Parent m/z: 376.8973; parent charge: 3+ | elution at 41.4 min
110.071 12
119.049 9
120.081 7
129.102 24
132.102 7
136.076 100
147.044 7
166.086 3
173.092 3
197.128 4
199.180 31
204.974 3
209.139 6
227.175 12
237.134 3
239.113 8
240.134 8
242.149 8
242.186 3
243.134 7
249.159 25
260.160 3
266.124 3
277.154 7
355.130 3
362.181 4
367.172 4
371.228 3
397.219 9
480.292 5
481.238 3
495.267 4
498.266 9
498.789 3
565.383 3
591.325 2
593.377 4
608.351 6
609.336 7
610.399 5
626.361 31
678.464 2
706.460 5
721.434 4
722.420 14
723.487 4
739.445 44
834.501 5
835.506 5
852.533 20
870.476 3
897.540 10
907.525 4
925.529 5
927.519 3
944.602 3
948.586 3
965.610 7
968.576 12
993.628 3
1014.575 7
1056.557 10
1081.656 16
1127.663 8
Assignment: YLLLKTHQL
Certainty: confident
Alternative assignments: -
Chemical formula: C54H89N13O13
Monoisotopic mass: 1127.6703 Da
Precursor error: -0.2 ppm
From protein: PCI domain-containing protein 2 (PCID2, Q5JVF3)
Taxon: Homo sapiens
Measured neutral mass: 1127.670 Da
Peaks accounted for: 110.07 Imm-H, 132.10 y1, 136.08 Imm-Y, 199.18 int. LL-CO, 227.18 int. LL, 239.11 int. TH, 242.15 y2-H2O, 242.19 int. LK, 243.13 y2-NH3, 249.16 a2, 260.16 y2, 266.12 int. HQ, 277.15 b2, 367.17 int. THQ, 397.22 y3, 480.29 int. LKTH, 481.24 y4-NH3, 495.27 int. KTHQ, 498.27 y4, 608.35 y5-H2O, 609.34 y5-NH3, 626.36 y5, 721.43 y6-H2O, 722.42 y6-NH3, 739.45 y6, 835.51 y7-NH3, 852.53 y7, 948.59 y8-NH3, 965.61 y8

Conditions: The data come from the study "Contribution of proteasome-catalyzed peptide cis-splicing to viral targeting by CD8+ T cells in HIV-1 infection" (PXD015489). Sample source (organism): Homo sapiens. Sample conditions: strain: C8166; material: T cell line cells; treatment: uninfected; extract: HLA class I-bound peptides (W6/32 immunoprecipitation). Digestion protocol: none (no protease). Mass spectrometer: Orbitrap Fusion Lumos.